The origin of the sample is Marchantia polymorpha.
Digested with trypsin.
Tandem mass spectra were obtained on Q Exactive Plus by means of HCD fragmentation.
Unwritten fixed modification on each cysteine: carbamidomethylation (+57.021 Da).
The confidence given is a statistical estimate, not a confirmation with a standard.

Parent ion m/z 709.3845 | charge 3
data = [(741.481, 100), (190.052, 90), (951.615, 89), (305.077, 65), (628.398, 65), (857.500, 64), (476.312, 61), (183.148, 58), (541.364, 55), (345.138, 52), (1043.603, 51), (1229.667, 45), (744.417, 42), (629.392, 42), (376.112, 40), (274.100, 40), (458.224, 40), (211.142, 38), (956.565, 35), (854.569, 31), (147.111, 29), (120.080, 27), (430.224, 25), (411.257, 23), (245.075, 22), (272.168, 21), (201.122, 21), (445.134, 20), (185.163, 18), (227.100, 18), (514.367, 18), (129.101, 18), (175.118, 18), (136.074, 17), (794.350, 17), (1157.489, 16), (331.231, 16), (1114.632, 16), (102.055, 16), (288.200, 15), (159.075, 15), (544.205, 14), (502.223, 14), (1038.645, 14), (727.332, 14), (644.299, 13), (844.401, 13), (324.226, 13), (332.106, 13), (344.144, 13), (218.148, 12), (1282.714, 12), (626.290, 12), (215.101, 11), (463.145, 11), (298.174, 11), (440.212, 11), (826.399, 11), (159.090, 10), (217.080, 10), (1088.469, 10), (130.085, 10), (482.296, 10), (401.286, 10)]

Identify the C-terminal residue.
Lysine, symbol K.

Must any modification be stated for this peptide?
No.

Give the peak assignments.
147.11 y1+, 218.15 y2+, 331.23 y3+, 541.36 y5+, 628.40 y6+, 741.48 y7+, 854.57 y8+, 951.62 y9+, 476.31 y9++, 1038.65 y10+, 1282.71 y12+, 159.08 b2+, 274.10 b3+, 345.14 b4+, 458.22 b5+, 644.30 b6+, 129.10 y1-H2O+, 130.09 y1-NH3+, 201.12 y2-NH3+, 440.21 b5-H2O+, 626.29 b6-H2O+, 727.33 b7-H2O+, 826.40 b8-H2O+, 430.22 a5+, 183.15 PI-CO internal, 211.14 PI internal, 215.10 VD internal, 217.08 ES internal, 245.08 DE internal, 298.17 SPI internal, 324.23 PIL internal, 332.11 DES internal, 344.14 VDE internal, 411.26 SPIL internal, 502.22 WTVD internal, 102.06 E immonium, 159.09 W immonium

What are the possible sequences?
1. TGDAIWTVDESPILSPLLAK (secure)